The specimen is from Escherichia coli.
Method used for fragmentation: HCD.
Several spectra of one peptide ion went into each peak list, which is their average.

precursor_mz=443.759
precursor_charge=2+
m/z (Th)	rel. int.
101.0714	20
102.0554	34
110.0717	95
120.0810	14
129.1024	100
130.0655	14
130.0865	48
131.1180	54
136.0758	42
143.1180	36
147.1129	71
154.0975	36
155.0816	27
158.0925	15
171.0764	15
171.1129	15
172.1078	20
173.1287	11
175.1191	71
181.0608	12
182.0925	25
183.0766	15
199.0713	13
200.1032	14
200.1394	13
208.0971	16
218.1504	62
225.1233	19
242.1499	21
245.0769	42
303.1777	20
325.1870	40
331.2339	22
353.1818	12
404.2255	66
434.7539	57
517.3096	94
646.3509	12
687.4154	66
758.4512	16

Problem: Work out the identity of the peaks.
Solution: [(101.0714, "a1"), (158.0925, "y1-NH3"), (172.1078, "a2"), (175.1191, "y1"), (182.0925, "b2-H2O"), (183.0766, "b2-NH3"), (200.1032, "b2"), (242.1499, "internal AGI"), (303.1777, "y3"), (353.1818, "b4-NH3"), (404.2255, "y4"), (434.7539, "precursor-H2O^2"), (517.3096, "y5"), (687.4154, "y7"), (758.4512, "y8")]

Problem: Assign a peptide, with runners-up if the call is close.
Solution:
#1 QAGIITGAR (almost certain, 99%)

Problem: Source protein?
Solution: Regulatory protein AsnC (asnC, P0ACI6), residues 48 to 56.

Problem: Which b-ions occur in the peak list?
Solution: b2.

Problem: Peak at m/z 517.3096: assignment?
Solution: Identity of m/z 517.3096: y5 - the last 5 residues (ITGAR), charge 1+.